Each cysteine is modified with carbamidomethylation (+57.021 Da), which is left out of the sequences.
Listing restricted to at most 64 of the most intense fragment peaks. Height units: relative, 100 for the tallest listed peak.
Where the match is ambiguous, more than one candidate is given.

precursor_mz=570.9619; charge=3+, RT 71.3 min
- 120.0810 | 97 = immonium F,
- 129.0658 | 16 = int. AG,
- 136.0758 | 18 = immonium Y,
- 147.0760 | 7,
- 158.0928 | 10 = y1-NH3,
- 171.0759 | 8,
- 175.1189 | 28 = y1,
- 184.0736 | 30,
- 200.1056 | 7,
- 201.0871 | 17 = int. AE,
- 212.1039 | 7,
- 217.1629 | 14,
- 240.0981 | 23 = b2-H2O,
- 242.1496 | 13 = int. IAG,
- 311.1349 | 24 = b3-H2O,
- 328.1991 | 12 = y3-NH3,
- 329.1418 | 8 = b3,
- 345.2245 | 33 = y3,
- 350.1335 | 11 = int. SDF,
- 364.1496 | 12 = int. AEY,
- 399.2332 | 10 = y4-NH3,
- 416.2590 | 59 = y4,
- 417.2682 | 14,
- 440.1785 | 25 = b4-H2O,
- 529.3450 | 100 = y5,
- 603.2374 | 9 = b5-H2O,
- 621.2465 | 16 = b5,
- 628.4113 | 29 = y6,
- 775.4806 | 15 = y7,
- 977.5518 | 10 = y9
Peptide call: EQAEYISDFVIAGLR (firm)
Modified residues: none | Chemical formula: C77H119N19O25 | Matched intensity: 87% | Precursor neutral mass: 1709.864 Da | Residues the ladder does not order: E1-A3, E4-Y5, S7-D8, G13-L14

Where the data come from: Organisms in this study: Lodderomyces parapsilosis and Planoprotostelium fungivorum. The sample: material: amoeba trophozoite cytoplasmic granules; medium: 2 mM phosphate buffer with Candida parapsilosis as food; extract: 2% acetic acid extract of membrane pellet, 10 kDa concentrated. The proteins had been digested by trypsin. Data acquired on Q Exactive HF.